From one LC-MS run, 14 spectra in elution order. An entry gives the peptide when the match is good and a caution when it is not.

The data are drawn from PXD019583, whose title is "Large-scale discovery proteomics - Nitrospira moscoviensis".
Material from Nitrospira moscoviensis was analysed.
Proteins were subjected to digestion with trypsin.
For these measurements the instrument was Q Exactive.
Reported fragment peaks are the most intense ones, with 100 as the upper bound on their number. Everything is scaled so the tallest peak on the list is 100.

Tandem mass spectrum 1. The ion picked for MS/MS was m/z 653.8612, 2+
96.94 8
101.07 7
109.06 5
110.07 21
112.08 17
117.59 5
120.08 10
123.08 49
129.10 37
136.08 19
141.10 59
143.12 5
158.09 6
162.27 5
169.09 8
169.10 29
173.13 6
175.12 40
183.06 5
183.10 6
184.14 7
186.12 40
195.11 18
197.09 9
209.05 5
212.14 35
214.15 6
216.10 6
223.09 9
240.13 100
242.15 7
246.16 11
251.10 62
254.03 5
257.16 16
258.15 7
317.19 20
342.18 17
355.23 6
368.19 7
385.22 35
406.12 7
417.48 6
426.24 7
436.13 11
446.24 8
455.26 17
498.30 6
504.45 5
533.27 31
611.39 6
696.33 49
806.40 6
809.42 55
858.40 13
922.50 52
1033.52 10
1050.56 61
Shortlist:
1. [Carbamidomethyl]-AKQLLYSEAAR	toss-up, 50%
2. AK[Carbamidomethyl]QLLYSEAAR	long shot, 25%
The fragments leave the site open.
Peaks accounted for for the first candidate:
| m/z | ion |
|---|---|
| 240.13 | b2-NH3 |
| 1050.56 | y9 |
| 809.42 | y7 |
| 922.50 | y8 |
| 696.33 | y6 |
| 175.12 | y1 |
| 385.22 | b3 |
| 533.27 | y5 |
| 317.19 | y3 |
| 136.08 | imm. Y |
| 257.16 | b2 |
| 246.16 | y2 |
| 1033.52 | y9-NH3 |
| 446.24 | y4 |
| 101.07 | a1 |
| 368.19 | b3-NH3 |
| 242.15 | int(QL) |
| 158.09 | y1-NH3 |
| 498.30 | b4 |
| 355.23 | int(QLL) |
| 611.39 | b5 |
| 214.15 | int(QL-CO) |

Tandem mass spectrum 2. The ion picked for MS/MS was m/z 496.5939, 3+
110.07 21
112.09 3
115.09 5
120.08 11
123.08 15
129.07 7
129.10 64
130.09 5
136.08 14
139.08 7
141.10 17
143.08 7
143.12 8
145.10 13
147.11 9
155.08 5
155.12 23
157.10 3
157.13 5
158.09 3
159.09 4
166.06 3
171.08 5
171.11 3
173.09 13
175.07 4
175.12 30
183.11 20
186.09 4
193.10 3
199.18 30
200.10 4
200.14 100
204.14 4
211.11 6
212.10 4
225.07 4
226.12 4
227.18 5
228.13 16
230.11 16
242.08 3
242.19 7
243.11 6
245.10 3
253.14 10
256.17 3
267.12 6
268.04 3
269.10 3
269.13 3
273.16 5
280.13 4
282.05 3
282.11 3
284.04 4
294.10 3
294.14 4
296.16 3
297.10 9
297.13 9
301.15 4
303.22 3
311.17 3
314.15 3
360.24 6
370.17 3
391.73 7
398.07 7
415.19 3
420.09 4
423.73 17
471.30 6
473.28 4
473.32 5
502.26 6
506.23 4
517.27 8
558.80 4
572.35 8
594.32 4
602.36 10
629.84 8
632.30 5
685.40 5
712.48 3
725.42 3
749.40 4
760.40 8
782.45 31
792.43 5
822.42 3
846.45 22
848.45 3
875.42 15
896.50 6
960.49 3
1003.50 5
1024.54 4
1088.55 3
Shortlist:
1. NITAGANPM[Oxidation]EIK[Carbamidomethyl]R	likely, 75%
Peaks accounted for:
| m/z | ion |
|---|---|
| 200.14 | a2 |
| 782.45 | y6-CH4SO |
| 175.12 | y1 |
| 846.45 | y6 |
| 423.73 | y6 2+ |
| 228.13 | b2 |
| 230.11 | int(TAG) |
| 602.36 | y4 |
| 391.73 | y6-CH4SO 2+ |
| 211.11 | b2-NH3 |
| 896.50 | y7-CH4SO |
| 360.24 | y2 |
| 243.11 | int(GAN) |
| 473.32 | y3 |
| 685.40 | y5-CH4SO |
| 749.40 | y5 |
| 212.10 | int(TAG-H2O) |
| 301.15 | int(TAGA) |
| 200.10 | int(AGA) |
| 158.09 | y1-NH3 |
| 960.49 | y7 |
| 311.17 | b3-H2O |
| 112.09 | imm. R-NH3 |
| 1088.55 | y9 |
| 314.15 | int(AGAN) |

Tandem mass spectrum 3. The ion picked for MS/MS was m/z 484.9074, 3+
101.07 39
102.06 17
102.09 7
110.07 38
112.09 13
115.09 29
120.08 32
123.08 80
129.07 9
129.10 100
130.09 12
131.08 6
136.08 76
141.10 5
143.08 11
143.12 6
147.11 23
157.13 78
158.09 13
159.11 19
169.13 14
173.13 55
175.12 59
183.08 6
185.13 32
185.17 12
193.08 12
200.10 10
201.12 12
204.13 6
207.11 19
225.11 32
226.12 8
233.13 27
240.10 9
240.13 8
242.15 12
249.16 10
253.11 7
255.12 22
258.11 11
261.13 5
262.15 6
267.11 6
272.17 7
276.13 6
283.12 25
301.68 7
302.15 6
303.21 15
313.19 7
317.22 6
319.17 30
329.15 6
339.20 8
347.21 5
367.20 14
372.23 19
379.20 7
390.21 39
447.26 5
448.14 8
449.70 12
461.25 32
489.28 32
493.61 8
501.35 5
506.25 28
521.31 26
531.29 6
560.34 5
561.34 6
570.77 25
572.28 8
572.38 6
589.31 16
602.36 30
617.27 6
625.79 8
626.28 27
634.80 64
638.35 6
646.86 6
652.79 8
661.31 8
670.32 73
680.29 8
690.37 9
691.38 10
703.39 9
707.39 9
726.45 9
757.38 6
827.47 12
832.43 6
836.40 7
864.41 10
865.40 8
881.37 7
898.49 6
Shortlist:
1. LAQELSAEQAAGSR and a sodium ion in place of a proton (+21.982 Da), position not fixed by the fragments	very likely, 90%
Protein: OmpA-like domain-containing protein (NITMOv2_2507, A0A0K2GD97)
Protein's organism: Nitrospira moscoviensis
Peaks accounted for:
| m/z | ion |
|---|---|
| 157.13 | a2 |
| 670.32 | y13 2+ |
| 634.80 | y12 2+ |
| 175.12 | y1 |
| 101.07 | imm. Q |
| 390.21 | y4 |
| 461.25 | y5 |
| 185.13 | b2 |
| 319.17 | y3 |
| 506.25 | y10 2+ |
| 626.28 | y12-NH3 2+ |
| 570.77 | y11 2+ |
| 102.06 | imm. E |
| 589.31 | y6 |
| 158.09 | y1-NH3 |
| 112.09 | imm. R-NH3 |
| 449.70 | y9 2+ |
| 864.41 | b8 |
| 200.10 | int(AAG) |
| 625.79 | y12-H2O 2+ |
| 572.28 | y6-NH3 |
| 661.31 | y13-H2O 2+ |
| 313.19 | b3 |
| 881.37 | y9-NH3 |
| 302.15 | y3-NH3 |
| 329.15 | int(AQE) |
| 262.15 | y2 |

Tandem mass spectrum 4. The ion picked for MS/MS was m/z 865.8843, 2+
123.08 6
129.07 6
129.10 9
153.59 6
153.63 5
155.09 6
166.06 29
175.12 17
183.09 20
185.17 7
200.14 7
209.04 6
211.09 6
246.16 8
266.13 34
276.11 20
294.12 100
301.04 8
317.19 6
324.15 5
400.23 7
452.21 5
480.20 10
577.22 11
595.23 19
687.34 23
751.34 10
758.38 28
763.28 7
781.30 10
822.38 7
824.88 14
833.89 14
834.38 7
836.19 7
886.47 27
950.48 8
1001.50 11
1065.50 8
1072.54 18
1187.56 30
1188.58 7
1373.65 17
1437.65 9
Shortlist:
1. [Formyl]-HQWDADKASAEM[Oxidation]AAR	very likely, 90%
Protein: Putative Outer membrane protein, OmpA/MotB family (NITMOv2_0198, A0A0K2G6R5)
Protein's organism: Nitrospira moscoviensis
Peaks accounted for:
| m/z | ion |
|---|---|
| 294.12 | b2 |
| 266.13 | a2 |
| 166.06 | b1 |
| 758.38 | y8-CH4SO |
| 687.34 | y7-CH4SO |
| 276.11 | b2-H2O |
| 595.23 | b4 |
| 1072.54 | y11-CH4SO |
| 175.12 | y1 |
| 1373.65 | y13-CH4SO |
| 577.22 | b4-H2O |
| 480.20 | b3 |
| 781.30 | b6 |
| 751.34 | y7 |
| 1437.65 | y13 |
| 246.16 | y2 |
| 1065.50 | y10 |
| 950.48 | y9 |
| 763.28 | b6-H2O |
| 200.14 | int(KA) |
| 400.23 | y4-CH4SO |
| 822.38 | y8 |
| 317.19 | y3 |
| 452.21 | a3 |

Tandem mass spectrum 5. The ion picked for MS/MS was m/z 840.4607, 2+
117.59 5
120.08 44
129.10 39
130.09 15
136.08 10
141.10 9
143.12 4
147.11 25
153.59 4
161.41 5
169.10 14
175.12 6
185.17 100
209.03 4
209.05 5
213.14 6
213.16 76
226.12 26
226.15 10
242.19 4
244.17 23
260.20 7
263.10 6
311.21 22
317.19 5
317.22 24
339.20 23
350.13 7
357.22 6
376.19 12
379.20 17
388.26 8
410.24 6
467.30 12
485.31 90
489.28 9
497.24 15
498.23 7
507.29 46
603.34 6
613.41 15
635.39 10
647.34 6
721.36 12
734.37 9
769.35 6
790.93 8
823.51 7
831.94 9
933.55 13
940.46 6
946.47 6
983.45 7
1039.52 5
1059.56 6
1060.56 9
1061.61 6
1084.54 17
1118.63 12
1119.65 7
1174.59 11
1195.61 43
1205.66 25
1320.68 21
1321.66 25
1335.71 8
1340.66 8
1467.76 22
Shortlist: no peptide assigned

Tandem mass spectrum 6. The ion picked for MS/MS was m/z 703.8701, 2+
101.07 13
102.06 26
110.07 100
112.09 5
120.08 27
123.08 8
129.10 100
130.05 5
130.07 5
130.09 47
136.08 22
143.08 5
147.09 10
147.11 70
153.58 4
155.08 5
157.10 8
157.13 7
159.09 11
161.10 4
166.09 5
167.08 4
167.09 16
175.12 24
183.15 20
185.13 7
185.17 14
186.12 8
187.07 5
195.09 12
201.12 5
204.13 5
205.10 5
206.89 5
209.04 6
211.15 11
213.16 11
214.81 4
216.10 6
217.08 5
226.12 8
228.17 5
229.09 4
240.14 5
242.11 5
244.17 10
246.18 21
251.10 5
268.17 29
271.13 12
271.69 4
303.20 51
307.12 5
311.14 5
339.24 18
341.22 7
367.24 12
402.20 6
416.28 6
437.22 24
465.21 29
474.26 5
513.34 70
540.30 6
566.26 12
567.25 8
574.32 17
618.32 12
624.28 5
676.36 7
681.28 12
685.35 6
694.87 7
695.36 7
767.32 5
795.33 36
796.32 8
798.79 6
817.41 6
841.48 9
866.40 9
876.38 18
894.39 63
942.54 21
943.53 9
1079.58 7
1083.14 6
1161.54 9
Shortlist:
1. [Formyl]-IEGHTDNVPIGVK	very likely, 90%
Protein: OmpA-like domain-containing protein (NITMOv2_2507, A0A0K2GD97)
Protein's organism: Nitrospira moscoviensis
Peaks accounted for:
| m/z | ion |
|---|---|
| 110.07 | imm. H |
| 129.10 | y1-H2O |
| 147.11 | y1 |
| 513.34 | y5 |
| 894.39 | b8 |
| 303.20 | y3 |
| 130.09 | y1-NH3 |
| 795.33 | b7 |
| 268.17 | int(PIG) |
| 465.21 | b4 |
| 102.06 | imm. E |
| 437.22 | a4 |
| 942.54 | y9 |
| 246.18 | y2 |
| 183.15 | int(PI-CO) |
| 876.38 | b8-H2O |
| 167.09 | int(GH-CO) |
| 566.26 | b5 |
| 681.28 | b6 |
| 195.09 | int(GH) |
| 271.13 | b2 |
| 367.24 | int(VPIG) |
| 211.15 | int(PI) |
| 1161.54 | b11 |
| 866.40 | a8 |
| 841.48 | y8 |
| 157.10 | int(GV) |
| 694.87 | precursor-H2O 2+ |
| 695.36 | precursor-NH3 2+ |
| 1079.58 | y10 |
| 540.30 | y10 2+ |
| 416.28 | y4 |
| 187.07 | int(EG) |
| 217.08 | int(TD) |
| 228.17 | y2-H2O |

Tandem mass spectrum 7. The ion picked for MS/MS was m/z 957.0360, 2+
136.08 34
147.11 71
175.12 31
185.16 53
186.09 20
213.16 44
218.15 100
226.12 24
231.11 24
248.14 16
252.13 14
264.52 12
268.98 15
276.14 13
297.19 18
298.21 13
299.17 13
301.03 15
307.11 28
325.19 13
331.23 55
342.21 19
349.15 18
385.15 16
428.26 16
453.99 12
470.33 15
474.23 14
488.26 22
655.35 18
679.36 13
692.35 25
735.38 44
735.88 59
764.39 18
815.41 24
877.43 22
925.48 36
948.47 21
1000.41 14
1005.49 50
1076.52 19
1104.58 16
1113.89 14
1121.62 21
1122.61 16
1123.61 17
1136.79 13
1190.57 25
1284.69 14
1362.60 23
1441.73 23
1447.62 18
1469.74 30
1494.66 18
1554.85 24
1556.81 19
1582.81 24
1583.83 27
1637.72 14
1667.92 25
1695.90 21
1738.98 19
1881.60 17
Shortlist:
1. VLENQANRPVYNALLAK	near certain, 99%
Protein: Ketol-acid reductoisomerase (NADP(+)) (ilvC, A0A0K2G8M2)
Protein's organism: Nitrospira moscoviensis
Peaks accounted for:
| m/z | ion |
|---|---|
| 218.15 | y2 |
| 147.11 | y1 |
| 735.88 | b13 2+ isotope |
| 331.23 | y3 |
| 185.16 | a2 |
| 735.38 | b13 2+ |
| 213.16 | b2 |
| 925.48 | b8 |
| 136.08 | imm. Y |
| 1469.74 | b13 |
| 1667.92 | a15 |
| 1554.85 | y14-NH3 |
| 1582.81 | b14 |
| 1695.90 | b15 |
| 1121.62 | b10 |
| 186.09 | int(AN) |
| 342.21 | b3 |
| 655.35 | b6 |
| 349.15 | int(YNA) |
| 1104.58 | b10-NH3 |
| 474.23 | int(PVYN) |
| 1284.69 | b11 |
| 298.21 | int(ALL) |
| 299.17 | int(NAL) |

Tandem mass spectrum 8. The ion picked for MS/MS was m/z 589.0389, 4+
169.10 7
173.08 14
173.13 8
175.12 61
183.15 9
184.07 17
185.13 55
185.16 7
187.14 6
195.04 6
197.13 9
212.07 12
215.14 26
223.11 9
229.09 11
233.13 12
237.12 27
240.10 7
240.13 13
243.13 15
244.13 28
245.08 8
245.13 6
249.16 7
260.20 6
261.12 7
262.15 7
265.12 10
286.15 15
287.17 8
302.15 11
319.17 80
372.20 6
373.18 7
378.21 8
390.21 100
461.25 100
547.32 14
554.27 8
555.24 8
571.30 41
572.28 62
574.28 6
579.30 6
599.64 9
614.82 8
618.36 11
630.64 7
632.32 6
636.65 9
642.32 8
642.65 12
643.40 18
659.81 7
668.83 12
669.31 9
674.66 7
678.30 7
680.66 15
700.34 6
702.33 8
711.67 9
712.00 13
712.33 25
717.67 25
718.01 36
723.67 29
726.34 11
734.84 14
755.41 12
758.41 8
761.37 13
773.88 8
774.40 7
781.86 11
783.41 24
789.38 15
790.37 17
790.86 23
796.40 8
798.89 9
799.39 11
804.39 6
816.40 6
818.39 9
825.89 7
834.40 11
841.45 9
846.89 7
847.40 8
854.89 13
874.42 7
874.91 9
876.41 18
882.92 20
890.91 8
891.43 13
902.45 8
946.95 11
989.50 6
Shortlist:
1. ALEDEKAKLAQELSAEQAAGSR + a calcium ion in place of two protons (+37.947 Da) (site open)	very likely, 90%
Protein: OmpA-like domain-containing protein (NITMOv2_2507, A0A0K2GD97)
Protein's organism: Nitrospira moscoviensis
Peaks accounted for:
| m/z | ion |
|---|---|
| 390.21 | y4 |
| 461.25 | y5 |
| 319.17 | y3 |
| 572.28 | y6-NH3 |
| 175.12 | y1 |
| 185.13 | b2 |
| 571.30 | y6-H2O |
| 723.67 | y20 3+ |
| 215.14 | int(LE-CO) |
| 882.92 | b16 2+ |
| 876.41 | y9 |
| 790.37 | y15-NH3 2+ |
| 243.13 | int(LE) |
| 286.15 | y6-H2O 2+ |
| 789.38 | y8 |
| 680.66 | y19 3+ |
| 734.84 | y14 2+ |
| 761.37 | y21 3+ |
| 642.65 | y18 3+ isotope |
| 946.95 | b17 2+ |
| 726.34 | y14-NH3 2+ |
| 834.40 | y16 2+ |
| 302.15 | y3-NH3 |
| 799.39 | y15 2+ isotope |
| 798.89 | y15 2+ |
| 669.31 | b6-NH3 |
| 818.39 | b15 2+ |
| 874.91 | b16-NH3 2+ isotope |
| 245.08 | int(ED) |
| 642.32 | y18 3+ |
| 773.88 | b14-H2O 2+ |
| 373.18 | y4-NH3 |
| 874.42 | b16-NH3 2+ |
| 262.15 | y2 |
| 825.89 | y16-NH3 2+ |
| 678.30 | y13 2+ |
| 245.13 | y2-NH3 |
| 372.20 | y4-H2O |
| 989.50 | y10 |
| 700.34 | y7-H2O |

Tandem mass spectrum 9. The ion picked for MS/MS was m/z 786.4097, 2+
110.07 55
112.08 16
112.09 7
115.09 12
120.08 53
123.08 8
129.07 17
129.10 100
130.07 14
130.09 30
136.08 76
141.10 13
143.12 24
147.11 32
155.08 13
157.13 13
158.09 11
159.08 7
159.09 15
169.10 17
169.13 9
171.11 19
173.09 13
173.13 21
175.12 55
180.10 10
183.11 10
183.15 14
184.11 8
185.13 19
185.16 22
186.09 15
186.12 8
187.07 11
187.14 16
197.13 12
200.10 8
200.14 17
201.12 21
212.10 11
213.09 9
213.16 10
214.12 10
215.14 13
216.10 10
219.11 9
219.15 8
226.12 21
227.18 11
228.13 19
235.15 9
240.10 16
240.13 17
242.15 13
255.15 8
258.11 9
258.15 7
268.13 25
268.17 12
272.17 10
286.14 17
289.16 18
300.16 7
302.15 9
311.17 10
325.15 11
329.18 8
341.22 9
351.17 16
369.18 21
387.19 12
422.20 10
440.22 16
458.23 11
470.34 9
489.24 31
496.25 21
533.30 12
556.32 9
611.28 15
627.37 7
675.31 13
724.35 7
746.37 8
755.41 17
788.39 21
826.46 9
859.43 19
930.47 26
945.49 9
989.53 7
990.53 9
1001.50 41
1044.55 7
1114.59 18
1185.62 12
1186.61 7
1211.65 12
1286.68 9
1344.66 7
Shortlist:
1. [Formyl]-EKTAIAAALADAENR	toss-up, 60%
2. EK[Formyl]TAIAAALADAENR	long shot, 30%
The fragments leave the site open.
Protein: OmpA-like domain-containing protein (NITMOv2_2507, A0A0K2GD97)
Protein's organism: Nitrospira moscoviensis
Peaks accounted for for the first candidate:
| m/z | ion |
|---|---|
| 175.12 | y1 |
| 1001.50 | y10 |
| 489.24 | y4 |
| 930.47 | y9 |
| 268.13 | b2-H2O |
| 788.39 | y7 |
| 369.18 | b3-H2O |
| 859.43 | y8 |
| 289.16 | y2 |
| 1114.59 | y11 |
| 286.14 | b2 |
| 440.22 | b4-H2O |
| 675.31 | y6 |
| 387.19 | b3 |
| 1185.62 | y12 |
| 158.09 | y1-NH3 |
| 458.23 | b4 |
| 214.12 | int(AAA) |
| 1286.68 | y13 |
| 258.11 | int(ADA) |
| 300.16 | int(LAD) |
| 258.15 | a2 |
| 112.09 | imm. R-NH3 |

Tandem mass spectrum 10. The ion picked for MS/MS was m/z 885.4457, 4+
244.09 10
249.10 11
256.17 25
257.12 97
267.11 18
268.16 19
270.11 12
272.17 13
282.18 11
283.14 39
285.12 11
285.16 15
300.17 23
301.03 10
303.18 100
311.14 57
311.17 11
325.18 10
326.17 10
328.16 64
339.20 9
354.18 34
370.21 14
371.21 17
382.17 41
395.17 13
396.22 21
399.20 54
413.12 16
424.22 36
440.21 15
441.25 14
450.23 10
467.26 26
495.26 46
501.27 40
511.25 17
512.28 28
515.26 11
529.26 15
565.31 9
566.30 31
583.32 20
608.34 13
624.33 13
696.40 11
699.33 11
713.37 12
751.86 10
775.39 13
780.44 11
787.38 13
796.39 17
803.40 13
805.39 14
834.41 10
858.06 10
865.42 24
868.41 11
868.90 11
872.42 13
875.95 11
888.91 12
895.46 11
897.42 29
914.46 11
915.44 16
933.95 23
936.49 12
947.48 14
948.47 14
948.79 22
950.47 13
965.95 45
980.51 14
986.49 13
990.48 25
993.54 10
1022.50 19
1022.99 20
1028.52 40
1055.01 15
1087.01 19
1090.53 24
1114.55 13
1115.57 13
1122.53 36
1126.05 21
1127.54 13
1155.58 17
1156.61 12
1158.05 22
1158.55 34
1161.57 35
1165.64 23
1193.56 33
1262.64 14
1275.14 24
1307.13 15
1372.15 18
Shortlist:
1. AANAALALTEGGLAAAEIHGYAD[Dehydrated]TRPVM[Oxidation]ANTTDAGR	toss-up, 55%
2. AANAALALTEGGLAAAEIHGYADT[Dehydrated]RPVM[Oxidation]ANTTDAGR	long shot, 25%
The fragments leave the site open.
Peaks accounted for for the first candidate:
| m/z | ion |
|---|---|
| 303.18 | y3 |
| 257.12 | b3 |
| 328.16 | b4 |
| 311.14 | b4-NH3 |
| 399.20 | b5 |
| 495.26 | b6-NH3 |
| 965.95 | y18 2+ |
| 382.17 | b5-NH3 |
| 1122.53 | y21 2+ |
| 1161.57 | y23-CH4SO 2+ |
| 1158.55 | y22 2+ isotope |
| 1193.56 | y23 2+ |
| 566.30 | b7-NH3 |
| 897.42 | y17 2+ |
| 512.28 | b6 |
| 256.17 | int(AAL) |
| 1275.14 | y26-CH4SO 2+ |
| 1090.53 | y21-CH4SO 2+ |
| 865.42 | y17-CH4SO 2+ |
| 300.17 | a4 |
| 933.95 | y18-CH4SO 2+ |
| 1158.05 | y22 2+ |
| 1126.05 | y22-CH4SO 2+ |
| 583.32 | b7 |
| 1022.50 | y19 2+ |
| 1087.01 | y20 2+ |
| 371.21 | a5 |
| 1055.01 | y20-CH4SO 2+ |
| 1307.13 | y26 2+ |
| 805.39 | y8 |
| 370.21 | int(NAAL) |
| 787.38 | y15 2+ |
| 270.11 | int(AD[Dehydrated]T) |
| 888.91 | y17-NH3 2+ |
| 696.40 | b8 |
| 780.44 | b9-NH3 |
| 868.90 | y16 2+ |
| 244.09 | int(EGG) |
| 751.86 | y14 2+ |
| 565.31 | b7-H2O |

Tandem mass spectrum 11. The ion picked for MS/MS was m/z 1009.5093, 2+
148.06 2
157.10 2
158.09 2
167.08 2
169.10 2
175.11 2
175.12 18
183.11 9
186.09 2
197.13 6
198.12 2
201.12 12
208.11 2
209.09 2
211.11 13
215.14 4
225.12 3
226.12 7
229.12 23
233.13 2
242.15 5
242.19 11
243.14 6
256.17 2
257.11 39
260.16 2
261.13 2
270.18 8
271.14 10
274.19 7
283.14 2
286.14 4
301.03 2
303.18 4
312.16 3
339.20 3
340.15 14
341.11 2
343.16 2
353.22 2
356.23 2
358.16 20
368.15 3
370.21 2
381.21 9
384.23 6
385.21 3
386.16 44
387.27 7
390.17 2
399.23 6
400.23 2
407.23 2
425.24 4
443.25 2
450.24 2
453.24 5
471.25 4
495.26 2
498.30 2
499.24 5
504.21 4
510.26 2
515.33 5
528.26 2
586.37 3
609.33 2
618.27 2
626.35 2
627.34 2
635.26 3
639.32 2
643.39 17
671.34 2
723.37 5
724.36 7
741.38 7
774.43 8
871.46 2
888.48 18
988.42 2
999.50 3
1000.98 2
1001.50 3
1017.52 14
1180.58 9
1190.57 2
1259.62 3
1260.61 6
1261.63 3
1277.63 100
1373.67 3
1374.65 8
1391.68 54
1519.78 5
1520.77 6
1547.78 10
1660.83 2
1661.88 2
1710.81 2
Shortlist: unknown

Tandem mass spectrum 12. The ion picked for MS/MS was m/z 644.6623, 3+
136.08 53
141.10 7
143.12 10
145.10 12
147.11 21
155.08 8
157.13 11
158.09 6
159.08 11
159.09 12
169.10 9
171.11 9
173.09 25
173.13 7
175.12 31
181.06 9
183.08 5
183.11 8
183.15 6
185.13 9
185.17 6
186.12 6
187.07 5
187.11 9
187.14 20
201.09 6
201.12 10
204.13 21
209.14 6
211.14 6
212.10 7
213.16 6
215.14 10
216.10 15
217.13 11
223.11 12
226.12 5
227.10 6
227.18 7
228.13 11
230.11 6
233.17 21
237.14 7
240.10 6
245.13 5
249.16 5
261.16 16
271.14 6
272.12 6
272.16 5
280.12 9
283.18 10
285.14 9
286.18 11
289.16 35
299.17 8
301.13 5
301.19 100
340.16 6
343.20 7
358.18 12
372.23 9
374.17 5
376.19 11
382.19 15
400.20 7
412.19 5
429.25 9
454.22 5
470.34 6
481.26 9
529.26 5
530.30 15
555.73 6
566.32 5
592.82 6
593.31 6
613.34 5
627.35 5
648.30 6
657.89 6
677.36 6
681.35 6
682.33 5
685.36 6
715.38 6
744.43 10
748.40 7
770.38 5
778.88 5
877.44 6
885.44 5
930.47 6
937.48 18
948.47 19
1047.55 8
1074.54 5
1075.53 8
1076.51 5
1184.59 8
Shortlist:
1. [Formyl]-FLSQPFHVAEAFTGAPGK	likely, 80%
2. FLS[Formyl]QPFHVAEAFTGAPGK	long shot, 5%
The fragments leave the site open.
Protein: ATP synthase subunit beta (atpD, A0A0K2G7Z8)
Protein's organism: Nitrospira moscoviensis
Peaks accounted for for the first candidate:
| m/z | ion |
|---|---|
| 301.19 | y3 |
| 289.16 | b2 |
| 204.13 | y2 |
| 147.11 | y1 |
| 948.47 | y10 |
| 261.16 | a2 |
| 530.30 | y6 |
| 382.19 | int(PFH) |
| 358.18 | b3-H2O |
| 376.19 | b3 |
| 283.18 | y3-H2O |
| 429.25 | y5 |
| 187.11 | y2-NH3 |
| 481.26 | int(PFHV) |
| 372.23 | y4 |
| 1047.55 | y11 |
| 1184.59 | b10 |
| 748.40 | y8 |
| 212.10 | int(TGA-H2O) |
| 186.12 | y2-H2O |
| 271.14 | b2-H2O |
| 877.44 | y9 |
| 677.36 | y7 |
| 230.11 | int(TGA) |
| 592.82 | y12 2+ |
| 272.12 | int(AEA) |
| 930.47 | y10-H2O |
| 226.12 | int(GAP) |
| 770.38 | y15-NH3 2+ |
| 885.44 | b7 |
| 778.88 | y15 2+ |

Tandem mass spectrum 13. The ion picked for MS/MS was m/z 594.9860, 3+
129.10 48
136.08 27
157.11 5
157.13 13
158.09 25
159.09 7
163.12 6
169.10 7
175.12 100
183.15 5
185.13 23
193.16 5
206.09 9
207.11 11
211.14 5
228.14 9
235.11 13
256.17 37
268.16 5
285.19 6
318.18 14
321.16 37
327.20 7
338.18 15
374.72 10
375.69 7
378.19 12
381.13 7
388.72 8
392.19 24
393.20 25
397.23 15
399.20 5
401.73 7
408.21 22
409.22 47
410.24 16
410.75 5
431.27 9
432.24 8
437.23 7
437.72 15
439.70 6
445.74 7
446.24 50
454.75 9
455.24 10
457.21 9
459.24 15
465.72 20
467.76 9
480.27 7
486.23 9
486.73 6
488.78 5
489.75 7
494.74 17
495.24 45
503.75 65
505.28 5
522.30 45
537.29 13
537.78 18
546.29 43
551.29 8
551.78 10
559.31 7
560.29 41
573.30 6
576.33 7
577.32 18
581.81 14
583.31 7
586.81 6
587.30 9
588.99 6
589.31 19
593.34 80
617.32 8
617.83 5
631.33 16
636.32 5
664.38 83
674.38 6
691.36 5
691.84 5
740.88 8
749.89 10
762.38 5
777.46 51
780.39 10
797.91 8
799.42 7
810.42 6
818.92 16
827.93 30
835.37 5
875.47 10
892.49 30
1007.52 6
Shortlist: no confident match

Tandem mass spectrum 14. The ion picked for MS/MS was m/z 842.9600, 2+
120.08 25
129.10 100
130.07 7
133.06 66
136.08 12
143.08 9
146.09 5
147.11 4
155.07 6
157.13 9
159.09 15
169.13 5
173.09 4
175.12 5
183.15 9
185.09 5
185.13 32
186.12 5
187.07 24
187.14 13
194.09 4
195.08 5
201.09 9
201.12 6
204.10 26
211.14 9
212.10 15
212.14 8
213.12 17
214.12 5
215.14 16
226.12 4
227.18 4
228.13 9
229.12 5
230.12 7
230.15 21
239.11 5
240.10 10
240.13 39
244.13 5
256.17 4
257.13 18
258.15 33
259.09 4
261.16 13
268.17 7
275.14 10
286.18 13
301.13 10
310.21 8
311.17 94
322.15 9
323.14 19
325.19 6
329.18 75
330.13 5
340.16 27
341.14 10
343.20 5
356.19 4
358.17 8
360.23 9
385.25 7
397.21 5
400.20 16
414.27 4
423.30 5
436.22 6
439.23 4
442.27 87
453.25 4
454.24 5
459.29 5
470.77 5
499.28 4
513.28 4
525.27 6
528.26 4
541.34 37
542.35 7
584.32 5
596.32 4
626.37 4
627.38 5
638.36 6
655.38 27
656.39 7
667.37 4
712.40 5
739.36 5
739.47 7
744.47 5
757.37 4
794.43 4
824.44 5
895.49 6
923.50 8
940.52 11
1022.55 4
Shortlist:
1. [Carbamidomethyl]-VTALVNWVQQTLAAN	likely, 75%
Peaks accounted for:
| m/z | ion |
|---|---|
| 129.10 | a1 |
| 311.17 | b3-H2O |
| 442.27 | b4 |
| 329.18 | b3 |
| 133.06 | y1 |
| 240.13 | b2-H2O |
| 541.34 | b5 |
| 258.15 | b2 |
| 185.13 | int(AL) |
| 340.16 | int(QQT-H2O) |
| 655.38 | b6 |
| 204.10 | y2 |
| 187.07 | y2-NH3 |
| 230.15 | a2 |
| 257.13 | y3-H2O |
| 215.14 | int(TL) |
| 400.20 | int(VNW) |
| 212.10 | int(QT-H2O) |
| 159.09 | imm. W |
| 187.14 | int(TL-CO) |
| 286.18 | int(TAL) |
| 940.52 | b8 |
| 275.14 | y3 |
| 301.13 | int(NW) |
| 228.13 | int(VQ) |
| 157.13 | int(AL-CO) |
| 143.08 | int(AA) |
| 358.17 | int(QQT) |
| 923.50 | b8-NH3 |
| 268.17 | int(TAL-H2O) |
| 230.12 | int(QT) |
| 385.25 | int(TALV) |
| 325.19 | int(QTL-H2O) |
| 638.36 | b6-NH3 |
| 214.12 | int(VN) |
| 343.20 | int(QTL) |
| 186.12 | int(VN-CO) |
| 824.44 | b7-NH3 |
| 528.26 | int(NWVQ) |
| 256.17 | int(LAA) |
| 356.19 | int(VQQ) |
| 173.09 | int(TA) |
| 414.27 | a4 |
| 513.28 | int(LVNW) |